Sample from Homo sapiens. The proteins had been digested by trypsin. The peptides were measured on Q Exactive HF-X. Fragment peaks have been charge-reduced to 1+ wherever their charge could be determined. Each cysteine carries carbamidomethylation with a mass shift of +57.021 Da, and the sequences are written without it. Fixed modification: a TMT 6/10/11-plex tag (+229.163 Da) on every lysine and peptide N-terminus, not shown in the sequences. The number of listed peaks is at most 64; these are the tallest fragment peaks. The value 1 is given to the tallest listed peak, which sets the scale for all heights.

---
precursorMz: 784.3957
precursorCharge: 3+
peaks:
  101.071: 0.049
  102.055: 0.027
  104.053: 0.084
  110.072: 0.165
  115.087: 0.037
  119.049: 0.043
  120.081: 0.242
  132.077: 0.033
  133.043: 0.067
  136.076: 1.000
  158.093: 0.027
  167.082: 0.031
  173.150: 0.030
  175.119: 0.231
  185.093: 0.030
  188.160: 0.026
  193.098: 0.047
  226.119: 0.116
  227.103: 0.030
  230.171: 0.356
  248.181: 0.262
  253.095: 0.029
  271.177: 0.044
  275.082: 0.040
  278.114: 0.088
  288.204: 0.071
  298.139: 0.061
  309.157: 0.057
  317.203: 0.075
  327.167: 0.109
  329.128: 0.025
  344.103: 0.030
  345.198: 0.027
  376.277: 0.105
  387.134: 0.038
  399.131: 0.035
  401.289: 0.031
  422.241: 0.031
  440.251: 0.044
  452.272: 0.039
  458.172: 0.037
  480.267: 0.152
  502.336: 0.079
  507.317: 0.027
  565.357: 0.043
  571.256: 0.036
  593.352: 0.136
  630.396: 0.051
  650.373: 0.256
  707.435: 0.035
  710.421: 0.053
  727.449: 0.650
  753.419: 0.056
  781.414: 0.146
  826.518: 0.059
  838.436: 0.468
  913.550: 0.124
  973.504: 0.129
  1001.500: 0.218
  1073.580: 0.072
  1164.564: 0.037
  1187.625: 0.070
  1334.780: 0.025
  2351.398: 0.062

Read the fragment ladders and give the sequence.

Precursor m/z 784.3957 at 3+ works out to 2350.165 Da neutral mass.

y series, read from the C-terminus, starting from water plus a proton (19.018):
y1 175.119: +156.101 = R
y2 288.204: +113.085 = L/I
y3 401.289: +113.085 = L/I
y4 502.336: +101.047 = T
y5 630.396: +128.060 = Q
y6 727.449: +97.053 = P
y7 826.518: +99.069 = V
y8 913.550: +87.032 = S
y9 1073.580: +160.030 = C(+57.02)
y10 1187.625: +114.045 = N
Gap from the last y ion to MH+: 1163.55 = residues left unassigned

The b series is read from the N-terminus and starts from a proton (1.007):
b1 317.203: +316.196 = S with the terminal +229.16
b2 480.267: +163.064 = Y
b3 593.352: +113.085 = L/I
b4 650.373: +57.021 = G
b5 781.414: +131.041 = M
b6 838.436: +57.022 = G
b7 1001.500: +163.064 = Y
b8 1164.564: +163.064 = Y

Peptide matched to the spectrum: SYIGMGYYNCSVPQTILR, computed mass 2350.165 Da. These steps cannot tell L from I.

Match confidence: near certain, 99%
Explained peaks: {"136.076": "immonium Y", "727.449": "y6+", "838.436": "b6+", "230.171": "whole tag", "650.373": "b4+", "175.119": "y1+", "1001.500": "b7+", "480.267": "b2+", "781.414": "b5+", "593.352": "b3+", "973.504": "a7+", "913.550": "y8+", "226.119": "PQ internal", "327.167": "PQT internal", "278.114": "YN internal", "104.053": "immonium M", "502.336": "y4+", "317.203": "b1+", "1073.580": "y9+", "288.204": "y2+", "1187.625": "y10+", "133.043": "immonium C(cam)", "826.518": "y7+", "309.157": "PQT-H2O internal", "753.419": "a5+", "710.421": "y6-NH3+", "630.396": "y5+", "101.071": "immonium Q", "440.251": "PQTI internal", "271.177": "y2-NH3+", "565.357": "a3+", "275.082": "NC internal", "452.272": "a2+", "1164.564": "b8+", "401.289": "y3+", "158.093": "y1-NH3+"}